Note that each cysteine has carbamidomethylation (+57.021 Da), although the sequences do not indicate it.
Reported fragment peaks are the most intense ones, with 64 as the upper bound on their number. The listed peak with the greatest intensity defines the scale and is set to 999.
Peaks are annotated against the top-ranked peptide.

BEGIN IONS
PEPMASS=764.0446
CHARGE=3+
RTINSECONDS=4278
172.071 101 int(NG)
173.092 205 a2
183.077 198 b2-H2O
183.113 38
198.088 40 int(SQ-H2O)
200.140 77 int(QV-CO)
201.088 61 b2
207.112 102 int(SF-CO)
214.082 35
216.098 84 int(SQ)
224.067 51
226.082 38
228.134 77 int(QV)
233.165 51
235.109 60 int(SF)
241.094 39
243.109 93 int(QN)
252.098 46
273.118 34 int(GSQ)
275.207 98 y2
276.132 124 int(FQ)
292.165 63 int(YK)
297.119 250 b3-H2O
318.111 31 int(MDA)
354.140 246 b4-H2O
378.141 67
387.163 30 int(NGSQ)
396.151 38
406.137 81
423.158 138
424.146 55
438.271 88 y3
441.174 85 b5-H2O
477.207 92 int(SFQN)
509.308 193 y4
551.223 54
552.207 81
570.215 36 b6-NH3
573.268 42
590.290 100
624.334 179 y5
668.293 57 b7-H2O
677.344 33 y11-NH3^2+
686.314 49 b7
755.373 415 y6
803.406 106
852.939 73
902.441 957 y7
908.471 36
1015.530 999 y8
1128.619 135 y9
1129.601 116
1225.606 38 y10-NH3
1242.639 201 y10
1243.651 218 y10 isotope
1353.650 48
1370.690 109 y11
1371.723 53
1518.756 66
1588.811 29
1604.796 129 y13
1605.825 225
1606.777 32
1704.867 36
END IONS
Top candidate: EANGSQVSFQNILFMDAYKK
Reliability: very high
Modifications: none
Chemical formula: C102H156N26O32S
Error: +0.9 ppm
Explained intensity: 77%
Protein match: Peptidase S59 domain-containing protein (SMACR_03414, A0A8S8ZGR2)
Species: Sordaria macrospora
Observed mass: 2289.112 Da

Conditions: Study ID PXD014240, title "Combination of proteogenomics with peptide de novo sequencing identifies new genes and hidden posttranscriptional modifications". The sample analysed here came from Sordaria macrospora. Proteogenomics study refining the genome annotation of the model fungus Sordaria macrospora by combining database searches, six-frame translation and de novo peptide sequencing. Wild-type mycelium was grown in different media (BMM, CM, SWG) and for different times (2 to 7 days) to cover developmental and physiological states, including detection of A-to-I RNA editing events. Sample details: strain: R19027 (wild type); genotype: wild type; genome: PRJNA391581; material: mycelium; time: 7 days; medium: BMM liquid medium; method: trypsin digestion, pH 8. Digestion: trypsin.